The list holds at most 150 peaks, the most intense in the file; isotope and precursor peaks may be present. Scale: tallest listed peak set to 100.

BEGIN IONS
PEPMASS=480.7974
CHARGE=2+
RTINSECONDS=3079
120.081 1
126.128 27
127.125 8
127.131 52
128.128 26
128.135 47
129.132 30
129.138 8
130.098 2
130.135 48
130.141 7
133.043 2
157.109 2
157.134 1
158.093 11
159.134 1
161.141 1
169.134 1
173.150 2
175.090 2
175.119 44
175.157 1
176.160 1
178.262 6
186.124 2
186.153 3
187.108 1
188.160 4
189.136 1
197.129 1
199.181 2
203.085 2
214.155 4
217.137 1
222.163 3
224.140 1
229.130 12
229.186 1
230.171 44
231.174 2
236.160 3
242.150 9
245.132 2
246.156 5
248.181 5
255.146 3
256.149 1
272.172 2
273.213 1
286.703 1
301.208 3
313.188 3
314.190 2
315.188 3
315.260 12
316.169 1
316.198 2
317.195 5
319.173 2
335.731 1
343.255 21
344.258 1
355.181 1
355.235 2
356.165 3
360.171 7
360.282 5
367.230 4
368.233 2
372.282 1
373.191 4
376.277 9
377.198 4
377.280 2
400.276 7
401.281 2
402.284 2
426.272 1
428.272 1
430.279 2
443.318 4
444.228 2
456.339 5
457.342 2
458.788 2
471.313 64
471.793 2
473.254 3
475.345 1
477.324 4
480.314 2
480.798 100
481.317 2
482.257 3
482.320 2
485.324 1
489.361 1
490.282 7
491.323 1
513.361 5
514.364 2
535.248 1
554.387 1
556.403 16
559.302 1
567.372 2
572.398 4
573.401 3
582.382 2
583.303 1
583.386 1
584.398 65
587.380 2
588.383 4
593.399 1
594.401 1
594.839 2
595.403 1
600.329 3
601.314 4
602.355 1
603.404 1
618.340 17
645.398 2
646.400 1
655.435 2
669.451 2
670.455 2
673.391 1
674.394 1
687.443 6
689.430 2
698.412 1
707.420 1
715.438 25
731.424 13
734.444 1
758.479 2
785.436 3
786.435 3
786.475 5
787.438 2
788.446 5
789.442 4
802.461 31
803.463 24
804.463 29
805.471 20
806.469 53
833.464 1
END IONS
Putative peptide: (tmt)-LGAIAMR [98%]
Modifications: a TMT 6/10/11-plex tag on the N-terminus | Molecular formula: C39[13C]4H78N11[15N]O10S | Theoretical neutral mass: 959.5789 Da | Backbone bonds with an ion: 6 of 6 | Species: Cricetulus griseus | Order not shown by the fragments: none
What each peak is:
126.128 → reporter ion
127.125 → reporter ion
127.131 → reporter ion
128.128 → reporter ion
128.135 → reporter ion
129.132 → reporter ion
129.138 → reporter ion
130.135 → reporter ion
130.141 → reporter ion
157.109 → y(1)-H2O
158.093 → y(1)-NH3
175.119 → y(1)
230.171 → cleaved tag
231.174 → cleaved tag iso1
242.150 → int(GAI)
313.188 → int(GAIA)
315.260 → a(1)
316.169 → int(IAM)
343.255 → b(1)
344.258 → b(1) iso1
360.171 → y(3)-NH3
372.282 → a(2)
377.198 → y(3)
400.276 → b(2)
401.281 → b(2) iso1
443.318 → a(3)
471.313 → b(3)
471.793 → prec-H2O(2+)
473.254 → y(4)-NH3
480.798 → prec(2+)
490.282 → y(4)
556.403 → a(4)
584.398 → b(4)
601.314 → y(6)-NH3
618.340 → y(6)
655.435 → b(5)
758.479 → a(6)
786.475 → b(6)
Probably mixed in: (tmt)-AVLC(cam)PPPVK(tmt), 3+, precursor 480.30. Ions: y(1) 376.277, y(2) 475.345, b(3) 513.361, y(3) 572.398, y(4) 669.451, b(4) 673.391

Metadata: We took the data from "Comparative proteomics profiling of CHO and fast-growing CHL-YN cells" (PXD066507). The sample was obtained from Cricetulus griseus. RIPA lysis, DTT/iodoacetamide, SP3 cleanup, on-bead trypsin digestion, TMT10plex labelling, pooling, basic reversed-phase fractionation into 24 fractions; nanoLC C18 90 min gradient, Orbitrap Fusion Lumos, data-dependent top-15 HCD MS2. Sample details: tmt channels: CHO-K1-IgG cells, CHL-YN-IgG cells, lung tissue (triplicates); fraction: 24. Enzymatic digestion was performed using trypsin. Instrument used: Orbitrap Fusion Lumos. Fragmentation used: HCD.